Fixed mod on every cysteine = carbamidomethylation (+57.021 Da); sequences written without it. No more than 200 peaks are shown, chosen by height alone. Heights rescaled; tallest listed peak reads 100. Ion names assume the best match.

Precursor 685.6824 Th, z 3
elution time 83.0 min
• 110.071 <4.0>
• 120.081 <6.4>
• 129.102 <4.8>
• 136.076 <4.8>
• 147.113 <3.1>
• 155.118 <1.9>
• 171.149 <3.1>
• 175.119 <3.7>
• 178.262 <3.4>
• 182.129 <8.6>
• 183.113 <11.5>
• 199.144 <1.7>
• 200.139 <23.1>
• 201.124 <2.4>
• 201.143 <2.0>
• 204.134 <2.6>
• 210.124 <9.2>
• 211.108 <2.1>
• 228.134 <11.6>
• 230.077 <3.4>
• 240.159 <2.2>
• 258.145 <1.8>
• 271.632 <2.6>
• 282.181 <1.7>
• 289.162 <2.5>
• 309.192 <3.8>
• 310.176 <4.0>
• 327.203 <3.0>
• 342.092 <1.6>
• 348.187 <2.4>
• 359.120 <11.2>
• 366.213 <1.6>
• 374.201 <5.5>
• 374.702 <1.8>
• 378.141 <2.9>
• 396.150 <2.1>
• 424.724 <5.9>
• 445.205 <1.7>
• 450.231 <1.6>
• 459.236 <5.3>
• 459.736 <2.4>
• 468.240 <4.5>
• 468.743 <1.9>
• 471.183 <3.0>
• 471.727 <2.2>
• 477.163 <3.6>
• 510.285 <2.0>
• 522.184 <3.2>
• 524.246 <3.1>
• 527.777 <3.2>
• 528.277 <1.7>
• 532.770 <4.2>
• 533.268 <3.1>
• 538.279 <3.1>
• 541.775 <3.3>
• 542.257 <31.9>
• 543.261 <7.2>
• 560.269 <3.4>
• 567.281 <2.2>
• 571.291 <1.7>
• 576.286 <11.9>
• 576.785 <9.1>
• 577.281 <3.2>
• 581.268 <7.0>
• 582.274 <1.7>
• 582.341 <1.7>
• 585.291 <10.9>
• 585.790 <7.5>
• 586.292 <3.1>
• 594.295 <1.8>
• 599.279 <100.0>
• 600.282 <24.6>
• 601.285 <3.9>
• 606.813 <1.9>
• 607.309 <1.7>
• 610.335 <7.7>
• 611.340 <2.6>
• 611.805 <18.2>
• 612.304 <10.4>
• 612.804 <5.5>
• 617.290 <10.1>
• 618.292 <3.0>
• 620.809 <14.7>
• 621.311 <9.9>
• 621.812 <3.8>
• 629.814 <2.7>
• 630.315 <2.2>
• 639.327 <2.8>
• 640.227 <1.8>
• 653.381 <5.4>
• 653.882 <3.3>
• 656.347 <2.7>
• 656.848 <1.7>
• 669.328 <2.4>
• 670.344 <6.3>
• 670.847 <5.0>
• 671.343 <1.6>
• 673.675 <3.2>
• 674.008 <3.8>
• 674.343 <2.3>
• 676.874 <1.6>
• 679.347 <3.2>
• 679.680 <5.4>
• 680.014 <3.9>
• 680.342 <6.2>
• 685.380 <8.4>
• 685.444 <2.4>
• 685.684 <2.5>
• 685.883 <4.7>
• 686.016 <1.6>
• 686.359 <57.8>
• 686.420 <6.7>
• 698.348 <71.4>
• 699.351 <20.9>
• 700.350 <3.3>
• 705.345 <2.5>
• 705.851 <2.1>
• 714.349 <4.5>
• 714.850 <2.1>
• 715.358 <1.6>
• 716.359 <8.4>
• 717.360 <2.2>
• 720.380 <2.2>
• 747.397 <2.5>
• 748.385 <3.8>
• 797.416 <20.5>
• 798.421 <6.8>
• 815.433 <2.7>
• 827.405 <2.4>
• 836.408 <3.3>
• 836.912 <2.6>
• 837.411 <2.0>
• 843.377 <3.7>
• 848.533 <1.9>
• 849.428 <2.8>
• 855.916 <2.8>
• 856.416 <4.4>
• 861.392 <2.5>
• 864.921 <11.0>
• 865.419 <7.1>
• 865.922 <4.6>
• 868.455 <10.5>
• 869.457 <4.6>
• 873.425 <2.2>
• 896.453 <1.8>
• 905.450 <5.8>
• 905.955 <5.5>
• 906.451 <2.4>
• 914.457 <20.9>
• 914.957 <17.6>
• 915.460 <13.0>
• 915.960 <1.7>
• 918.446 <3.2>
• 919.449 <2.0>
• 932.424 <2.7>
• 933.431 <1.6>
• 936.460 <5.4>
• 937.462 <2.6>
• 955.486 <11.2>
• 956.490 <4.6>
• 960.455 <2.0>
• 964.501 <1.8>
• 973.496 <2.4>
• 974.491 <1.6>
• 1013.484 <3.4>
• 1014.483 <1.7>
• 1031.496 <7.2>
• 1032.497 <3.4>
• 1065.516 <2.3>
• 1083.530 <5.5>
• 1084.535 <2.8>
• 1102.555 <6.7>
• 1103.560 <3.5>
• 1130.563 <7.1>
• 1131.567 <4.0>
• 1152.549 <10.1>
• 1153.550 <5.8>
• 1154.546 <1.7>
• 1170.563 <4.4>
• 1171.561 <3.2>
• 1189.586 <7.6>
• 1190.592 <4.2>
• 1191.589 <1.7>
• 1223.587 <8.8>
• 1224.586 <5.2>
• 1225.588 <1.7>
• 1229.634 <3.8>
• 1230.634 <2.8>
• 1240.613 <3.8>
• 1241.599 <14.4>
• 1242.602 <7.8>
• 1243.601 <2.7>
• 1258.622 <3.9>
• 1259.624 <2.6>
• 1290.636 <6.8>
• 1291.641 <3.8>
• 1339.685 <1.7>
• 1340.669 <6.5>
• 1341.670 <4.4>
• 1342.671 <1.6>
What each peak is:
  599.279 y7-NH3
  698.348 y8-NH3
  542.257 y6-NH3
  600.282 y7-NH3 isotope
  914.457 y19-NH3^2
  699.351 y8-NH3 isotope
  797.416 b16^2
  914.957 y19-NH3^2 isotope
  1241.599 b12
  915.460 y19-NH3^2 2nd isotope
  183.113 a2
  955.486 y11-NH3
  864.921 y18-NH3^2
  868.455 y10-NH3
  1152.549 b11-H2O
  1223.587 b12-H2O
  1242.602 b12 isotope
  1189.586 y13-NH3
  543.261 y6-NH3 isotope
  865.419 y18-NH3^2 isotope
  1290.636 y14-NH3
  1102.555 y12-NH3
  1340.669 b13
  120.081 F immonium
  680.342 precursor-H2O^3 2nd isotope
  1153.550 b11-H2O isotope
  1083.530 b10
  679.680 precursor-H2O^3
  936.460 b9
  1224.586 b12-H2O isotope
  129.102 y1-H2O
  865.922 y18-NH3^2 2nd isotope
  956.490 y11-NH3 isotope
  869.457 y10-NH3 isotope
  714.349 y15-NH3^2
  1341.670 b13 isotope
  1170.563 b11
  1190.592 y13-NH3 isotope
  310.176 b3
  110.071 H immonium
  601.285 y7-NH3 2nd isotope
  680.014 precursor-H2O^3 isotope
  748.385 b7
  1291.641 y14-NH3 isotope
  1103.560 y12-NH3 isotope
  700.350 y8-NH3 2nd isotope
  836.408 y17-NH3^2
  918.446 b9-H2O
  1171.561 b11 isotope
  171.149 int(VV-CO)
  147.113 y1
  327.203 int(AVVG)
  1084.535 b10 isotope
  849.428 b8
  1243.601 b12 2nd isotope
  836.912 y17-NH3^2 isotope
  271.632 y6-NH3^2
  937.462 b9 isotope
  204.134 y2
  685.684 precursor^3
  348.187 y4
  1065.516 b10-H2O
  873.425 y18^2
  720.380 b14^2
  714.850 y15-NH3^2 isotope
  211.108 b2
  837.411 y17-NH3^2 2nd isotope
  919.449 b9-H2O isotope
  258.145 int(SAV)
  594.295 b6-NH3
  1225.588 b12-H2O 2nd isotope
  1154.546 b11-H2O 2nd isotope
  282.181 a3
  1191.589 y13-NH3 2nd isotope
  445.205 y5-NH3
  199.144 int(VV)
  915.960 y19-NH3^2 3rd isotope
  1342.671 b13 2nd isotope
  686.016 precursor^3 isotope
  715.358 y15-NH3^2 2nd isotope
Match: (pyro)-QVVGPFHTSFSAVVGPNGSGK
Assignment confidence: 0.99
Not ruled out: none found
Monoisotopic mass: 2054.0221 Da
Precursor error: +1.6 ppm
Share of listed intensity explained: 53%
Protein: Structural maintenance of chromosomes protein 4 (SMC4, Q12267)
Protein positions: 171-191
Species: Saccharomyces cerevisiae
Neutral mass: 2054.025 Da
Stretches of unproven order: Q1-V2, G4-H7, G15-P16, G18-S19

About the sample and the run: The biological material was derived from Saccharomyces cerevisiae. Sample details: material: recombinant full-length Sgo1 with condensin holo-complex; treatment: BS3 crosslinking; extract: gel band, GluC then trypsin digest. Digestion of the proteins employed trypsin. Instrument for these spectra: Orbitrap Fusion Lumos.